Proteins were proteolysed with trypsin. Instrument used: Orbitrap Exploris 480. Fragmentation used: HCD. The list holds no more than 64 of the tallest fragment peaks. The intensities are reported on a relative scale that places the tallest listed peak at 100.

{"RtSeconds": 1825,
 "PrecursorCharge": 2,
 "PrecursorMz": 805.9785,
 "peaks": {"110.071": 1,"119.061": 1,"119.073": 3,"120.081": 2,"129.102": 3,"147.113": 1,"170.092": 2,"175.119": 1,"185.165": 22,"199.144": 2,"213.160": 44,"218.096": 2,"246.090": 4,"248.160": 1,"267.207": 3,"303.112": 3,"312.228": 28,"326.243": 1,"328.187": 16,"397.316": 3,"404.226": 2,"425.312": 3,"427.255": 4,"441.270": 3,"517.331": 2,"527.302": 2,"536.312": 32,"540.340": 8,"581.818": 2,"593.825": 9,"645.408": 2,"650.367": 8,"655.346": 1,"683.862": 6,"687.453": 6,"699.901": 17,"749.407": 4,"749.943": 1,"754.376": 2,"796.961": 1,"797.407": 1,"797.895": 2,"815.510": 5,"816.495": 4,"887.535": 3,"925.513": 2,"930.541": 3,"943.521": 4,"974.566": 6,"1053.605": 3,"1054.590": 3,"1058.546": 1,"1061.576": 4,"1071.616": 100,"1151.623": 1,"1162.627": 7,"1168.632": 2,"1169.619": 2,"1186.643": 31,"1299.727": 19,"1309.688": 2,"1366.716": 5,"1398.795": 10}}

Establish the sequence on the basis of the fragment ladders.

Neutral precursor mass: 1609.942 Da, from m/z 805.9785 at charge 2+.

Series: y; read from: C-terminus; start: water plus a proton (19.018):
y1 147.113: +128.095 = K
y2 248.160: +101.047 = T
y? 687.453: +439.293 = an unassigned stretch
y? 816.495: +129.042 = E
y? 887.535: +71.040 = A
y? 974.566: +87.031 = S
y? 1071.616: +97.050 = P
y? 1186.643: +115.027 = D
y? 1299.727: +113.084 = L/I
y? 1398.795: +99.068 = V
From the last y ion to the whole peptide (MH+): 212.15 = maybe L/I + V; order not shown

b ladder from the N-terminus, baseline proton = 1.007:
b2 213.160: +212.153 = maybe L/I + V; order not shown
b3 312.228: +99.068 = V
b4 425.312: +113.084 = L/I
b5 540.340: +115.028 = D

Sequence with mass gaps: (212.153 Da)VLDPSAE(439.293 Da)TK. Read L as L or I.

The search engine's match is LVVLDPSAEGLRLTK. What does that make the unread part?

212.153 Da is LV, whose residues add up to 212.152.
439.293 Da is GLRL, whose residues add up to 439.291.
The peptide's calculated mass is 1609.940 Da.

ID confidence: 0.99
Ion assignments: y1-H2O = 129.10, y1 = 147.11, a2 = 185.17, int. VV = 199.14, b2 = 213.16, y2 = 248.16, b3 = 312.23, int. VLD = 328.19, a4 = 397.32, b4 = 425.31, int. VVLD = 427.26, y10-H2O(2+) = 527.30, y10(2+) = 536.31, b5 = 540.34, y11(2+) = 593.83, y12(2+) = 650.37, y6 = 687.45, y13(2+) = 699.90, y7 = 816.50, y8 = 887.54, y9 = 974.57, y10-H2O = 1053.61, y10-NH3 = 1054.59, y10 = 1071.62, y11-H2O = 1168.63, y11-NH3 = 1169.62, y11 = 1186.64, y12 = 1299.73, y13 = 1398.80
Likely co-fragmented peptide: NMGFTMDGLKITQR [z=2] - y1 = 175.12, b2 = 246.09, b3 = 303.11, y3 = 404.23, y5 = 645.41, y7 = 815.51, y8 = 930.54, y9 = 1061.58, y10 = 1162.63, y11 = 1309.69, y12 = 1366.72